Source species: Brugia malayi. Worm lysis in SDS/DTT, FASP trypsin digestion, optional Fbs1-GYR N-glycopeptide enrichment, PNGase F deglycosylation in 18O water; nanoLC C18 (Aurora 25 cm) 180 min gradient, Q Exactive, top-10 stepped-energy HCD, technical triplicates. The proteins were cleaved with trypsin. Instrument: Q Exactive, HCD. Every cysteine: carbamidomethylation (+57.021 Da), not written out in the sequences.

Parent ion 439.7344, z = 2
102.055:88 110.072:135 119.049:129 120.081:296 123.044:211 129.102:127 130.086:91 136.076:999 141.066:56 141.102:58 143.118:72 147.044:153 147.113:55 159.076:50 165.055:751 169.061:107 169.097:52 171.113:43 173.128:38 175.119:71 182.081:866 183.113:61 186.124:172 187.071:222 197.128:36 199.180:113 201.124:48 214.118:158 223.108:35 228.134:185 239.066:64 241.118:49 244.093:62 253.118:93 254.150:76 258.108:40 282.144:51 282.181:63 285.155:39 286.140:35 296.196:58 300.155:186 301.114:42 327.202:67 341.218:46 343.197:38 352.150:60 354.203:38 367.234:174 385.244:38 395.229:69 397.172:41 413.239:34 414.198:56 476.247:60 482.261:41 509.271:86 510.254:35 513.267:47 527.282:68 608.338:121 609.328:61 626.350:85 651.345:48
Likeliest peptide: EGLINVAY - 99%
Modified residues: none
Matched intensity: 53%
Backbone bonds with an ion: 6 of 7
Peak annotations: {"182.081": "y(1) +Y", "253.118": "y(2) +A", "187.071": "b(2) +EG", "300.155": "b(3) +L", "413.239": "b(4) +I", "527.282": "b(5) +N", "626.350": "b(6) +V", "169.061": "b(2)-H2O", "282.144": "b(3)-H2O", "395.229": "b(4)-H2O", "509.271": "b(5)-H2O", "510.254": "b(5)-NH3", "608.338": "b(6)-H2O", "609.328": "b(6)-NH3", "102.055": "a(1)", "159.076": "a(2)", "385.244": "a(4)", "143.118": "int. GL-CO", "171.113": "int. GL", "186.124": "int. NV-CO", "214.118": "int. NV", "228.134": "int. IN", "285.155": "int. NVA", "327.202": "int. INV", "341.218": "int. LIN", "136.076": "imm. Y"}